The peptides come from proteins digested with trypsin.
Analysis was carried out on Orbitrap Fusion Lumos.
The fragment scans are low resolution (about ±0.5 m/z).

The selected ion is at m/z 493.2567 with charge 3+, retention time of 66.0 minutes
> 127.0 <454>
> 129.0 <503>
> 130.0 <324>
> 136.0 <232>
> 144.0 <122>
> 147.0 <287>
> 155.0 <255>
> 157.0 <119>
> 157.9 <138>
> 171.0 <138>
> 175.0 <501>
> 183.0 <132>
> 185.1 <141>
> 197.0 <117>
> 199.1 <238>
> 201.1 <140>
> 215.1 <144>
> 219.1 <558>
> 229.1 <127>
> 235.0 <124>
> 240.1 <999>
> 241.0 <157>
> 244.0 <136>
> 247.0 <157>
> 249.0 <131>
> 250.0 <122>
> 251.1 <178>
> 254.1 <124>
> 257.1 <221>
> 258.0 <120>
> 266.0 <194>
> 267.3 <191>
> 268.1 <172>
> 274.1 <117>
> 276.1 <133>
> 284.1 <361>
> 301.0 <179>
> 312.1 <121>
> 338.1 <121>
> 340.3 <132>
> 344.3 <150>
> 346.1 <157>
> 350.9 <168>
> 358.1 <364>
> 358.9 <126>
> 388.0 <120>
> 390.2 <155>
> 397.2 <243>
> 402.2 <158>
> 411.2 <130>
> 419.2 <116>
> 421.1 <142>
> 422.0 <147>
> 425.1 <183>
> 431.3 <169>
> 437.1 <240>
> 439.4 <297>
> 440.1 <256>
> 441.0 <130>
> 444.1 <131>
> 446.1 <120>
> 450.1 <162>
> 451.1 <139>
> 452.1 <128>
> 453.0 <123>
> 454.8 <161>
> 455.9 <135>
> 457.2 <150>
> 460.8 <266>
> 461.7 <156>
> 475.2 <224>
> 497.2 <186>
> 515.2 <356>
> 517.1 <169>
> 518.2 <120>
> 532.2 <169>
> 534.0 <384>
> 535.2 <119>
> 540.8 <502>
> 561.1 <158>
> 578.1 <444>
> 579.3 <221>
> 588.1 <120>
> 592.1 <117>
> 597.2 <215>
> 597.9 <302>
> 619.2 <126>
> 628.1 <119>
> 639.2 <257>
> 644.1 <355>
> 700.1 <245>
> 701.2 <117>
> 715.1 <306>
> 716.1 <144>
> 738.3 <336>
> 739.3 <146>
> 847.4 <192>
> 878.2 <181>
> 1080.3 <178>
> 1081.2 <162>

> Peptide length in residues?
Residues: 12.

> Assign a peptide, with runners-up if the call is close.
- DQLRSTNEHLHK (very high)

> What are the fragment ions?
y(1)-H2O 129.0
y(1) 147.0
b(2) 244.0
b(4)^2+ 257.1
y(2) 284.1
y(3) 397.2
y(4) 534.0
y(4) M+1 535.2
b(10)^2+ 597.9